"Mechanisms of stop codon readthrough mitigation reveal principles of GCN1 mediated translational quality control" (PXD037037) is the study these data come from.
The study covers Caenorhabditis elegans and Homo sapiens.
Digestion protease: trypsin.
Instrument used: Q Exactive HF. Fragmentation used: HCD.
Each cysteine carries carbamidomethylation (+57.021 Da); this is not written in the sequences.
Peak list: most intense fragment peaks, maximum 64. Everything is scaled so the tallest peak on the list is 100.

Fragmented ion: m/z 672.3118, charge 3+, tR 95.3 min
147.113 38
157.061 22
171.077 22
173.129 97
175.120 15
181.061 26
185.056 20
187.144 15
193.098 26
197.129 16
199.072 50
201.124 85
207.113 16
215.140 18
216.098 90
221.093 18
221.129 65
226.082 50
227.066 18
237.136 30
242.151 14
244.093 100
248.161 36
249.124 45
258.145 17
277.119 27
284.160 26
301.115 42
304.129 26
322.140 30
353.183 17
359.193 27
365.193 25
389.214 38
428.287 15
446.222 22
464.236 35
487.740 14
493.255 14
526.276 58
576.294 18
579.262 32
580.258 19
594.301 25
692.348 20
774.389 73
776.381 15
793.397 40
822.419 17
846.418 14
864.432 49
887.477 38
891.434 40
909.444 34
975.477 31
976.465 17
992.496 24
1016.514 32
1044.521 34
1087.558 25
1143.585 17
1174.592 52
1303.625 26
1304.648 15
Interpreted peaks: {"147.11": "y1", "216.10": "a2", "226.08": "b2-H2O", "227.07": "b2-NH3", "244.09": "b2", "258.15": "y2-NH3", "301.12": "b3", "304.13": "GYT-H2O internal", "322.14": "GYT internal", "389.21": "y3", "526.28": "y4", "774.39": "y6", "776.38": "y13^2", "887.48": "y7", "1016.51": "y8", "1087.56": "y9", "1174.59": "y10", "1303.63": "y11"}
Peptide matches: {"NEGYTFESAEITFHNQK": 0.99}
Modified residues: none
Calculated monoisotopic mass: 2013.9068 Da
Error: +3.3 ppm
Intensity explained: 37%
Source protein: IBR domain-containing protein (CELE_F14F9.4, Q9GUC8)
Location: 342-358
Protein's organism: Caenorhabditis elegans
Likely interfering peptide: VHQQTIDSIQATLDSETK/3 at m/z 672.01, with b2 237.14, y2 248.16, b3 365.19, y4 464.24, b4 493.26, y5 579.26, b5 594.30, y6 692.35, y7 793.40, y8 864.43, b8 909.44, y9 992.50